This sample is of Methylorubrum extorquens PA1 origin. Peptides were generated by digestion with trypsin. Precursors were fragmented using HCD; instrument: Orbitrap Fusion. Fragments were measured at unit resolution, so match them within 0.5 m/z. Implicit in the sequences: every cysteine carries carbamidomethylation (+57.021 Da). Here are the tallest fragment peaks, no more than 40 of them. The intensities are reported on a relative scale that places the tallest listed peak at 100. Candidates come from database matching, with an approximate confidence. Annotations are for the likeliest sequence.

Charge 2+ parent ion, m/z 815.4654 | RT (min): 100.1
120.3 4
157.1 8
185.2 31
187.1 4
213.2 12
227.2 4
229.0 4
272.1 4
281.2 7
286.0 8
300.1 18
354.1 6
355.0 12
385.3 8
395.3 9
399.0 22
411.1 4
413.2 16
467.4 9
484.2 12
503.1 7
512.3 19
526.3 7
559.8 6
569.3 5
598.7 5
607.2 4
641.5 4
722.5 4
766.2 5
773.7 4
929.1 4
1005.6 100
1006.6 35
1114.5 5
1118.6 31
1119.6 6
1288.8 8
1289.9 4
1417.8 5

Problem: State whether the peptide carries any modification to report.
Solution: No, none.

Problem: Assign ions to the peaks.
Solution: y7++ 411.1, y9 1005.6, y10 1118.6, y10++ 559.8, y12 1288.8, y13 1417.8, b2 213.2, b5 512.3, y1-H2O 157.1, a2 185.2, a5 484.2, y9 iso1 1006.6, y10 iso1 1119.6, y12 iso1 1289.9

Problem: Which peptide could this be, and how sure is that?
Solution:
* IVEGILPSVETFLGR, confident, 99%

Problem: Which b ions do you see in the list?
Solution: b2 and b5.

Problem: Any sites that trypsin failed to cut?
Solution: None present.

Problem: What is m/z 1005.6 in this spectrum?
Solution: m/z 1005.6 is assigned as y9, that is, the last 9 residues (PSVETFLGR), charge 1+.